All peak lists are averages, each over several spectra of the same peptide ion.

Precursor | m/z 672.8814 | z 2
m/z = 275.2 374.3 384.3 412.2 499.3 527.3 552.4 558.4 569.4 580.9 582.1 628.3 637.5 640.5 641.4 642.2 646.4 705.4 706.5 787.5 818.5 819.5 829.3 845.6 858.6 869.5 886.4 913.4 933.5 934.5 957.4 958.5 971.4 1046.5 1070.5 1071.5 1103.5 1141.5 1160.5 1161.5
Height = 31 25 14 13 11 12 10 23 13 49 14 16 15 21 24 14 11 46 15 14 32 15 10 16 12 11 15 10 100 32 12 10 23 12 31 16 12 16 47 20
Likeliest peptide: ALGGLDIM[Oxidation]ALVAGK
Match confidence: firm
Lower-ranked matches: nothing close
Share of listed intensity explained: 79%; Backbone bonds with an ion: 12 of 13; Species: Escherichia coli; Stretches of unproven order: G13-K14
Peak assignments:
275.2 y(3)
374.3 y(4)
384.3 a(5)
412.2 b(5)
499.3 a(6)
527.3 b(6)
552.4 y(11)++
558.4 y(6)
580.9 y(12)++
637.5 y(13)++
640.5 b(7)
705.4 y(7)
706.5 y(7) isotope
787.5 b(8)
818.5 y(8)
819.5 y(8) isotope
858.6 b(9)
933.5 y(9)
934.5 y(9) isotope
971.4 b(10)
1046.5 y(10)
1070.5 b(11)
1071.5 b(11) isotope
1103.5 y(11)
1141.5 b(12)
1160.5 y(12)
1161.5 y(12) isotope

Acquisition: The material is from Escherichia coli. Fragmentation method: CID. Fragment tolerance: 0.5 m/z.